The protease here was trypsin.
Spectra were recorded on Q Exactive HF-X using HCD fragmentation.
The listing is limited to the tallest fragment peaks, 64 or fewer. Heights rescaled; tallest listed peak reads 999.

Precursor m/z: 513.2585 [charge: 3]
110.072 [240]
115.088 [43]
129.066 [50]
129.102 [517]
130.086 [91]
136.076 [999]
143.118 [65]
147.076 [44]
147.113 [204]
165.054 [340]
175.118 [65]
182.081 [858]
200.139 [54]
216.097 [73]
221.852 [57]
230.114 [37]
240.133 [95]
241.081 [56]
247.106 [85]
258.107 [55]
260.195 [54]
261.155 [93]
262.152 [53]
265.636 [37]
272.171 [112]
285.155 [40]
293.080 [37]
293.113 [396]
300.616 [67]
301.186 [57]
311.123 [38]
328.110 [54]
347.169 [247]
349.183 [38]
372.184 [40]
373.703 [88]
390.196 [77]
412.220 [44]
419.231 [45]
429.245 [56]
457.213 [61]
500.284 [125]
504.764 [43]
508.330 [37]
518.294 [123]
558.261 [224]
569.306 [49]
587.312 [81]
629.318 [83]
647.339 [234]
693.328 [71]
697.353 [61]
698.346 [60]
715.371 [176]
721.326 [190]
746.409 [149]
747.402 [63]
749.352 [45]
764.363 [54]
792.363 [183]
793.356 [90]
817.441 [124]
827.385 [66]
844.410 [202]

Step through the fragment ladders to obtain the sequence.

The uncharged mass of the precursor at m/z 513.2585 (3+) is 1536.754 Da.

y ions in order from the C-terminus, measured from water plus a proton (19.018):
y1 147.113: +128.095 = K
y ion 261.155: +114.042 = maybe N, or G + G
y ion 390.196: +129.041 = E
y ion 518.294: +128.098 = K
y ion 647.339: +129.045 = E
y ion 746.409: +99.070 = V
y ion 817.441: +71.032 = A
What is left from the last y ion to MH+: 720.32 = a gap that this step does not resolve

From the N-terminus, the b series, with one proton (1.007) as its origin:
b ion 129.066: +128.059 = perhaps Q, or A + G (order unknown)
b ion 457.213: +328.147 = a gap that this step does not resolve
b ion 558.261: +101.048 = T
b ion 721.326: +163.065 = Y
b ion 792.363: +71.037 = A

These singly charged ions give only part of the sequence: [128.059][328.147]TYAVEKE[114.042]K.

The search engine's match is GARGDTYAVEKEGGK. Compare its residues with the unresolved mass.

128.059: GA, 128.059 by calculation
328.147: RGD, 328.150 by calculation
114.042: GG, 114.043 by calculation
The whole peptide comes to 1536.753 Da, against 1536.754 measured.

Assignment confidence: confident
What each peak is:
129.066 b2
129.102 y1-18
130.086 y1-17
136.076 imm(Y)
147.113 y1
261.155 y3
372.184 y4-18
373.703 y7^2+
390.196 y4
457.213 b5
500.284 y5-18
518.294 y5
558.261 b6
629.318 y6-18
647.339 y6
693.328 a7
721.326 b7
746.409 y7
764.363 a8
792.363 b8
817.441 y8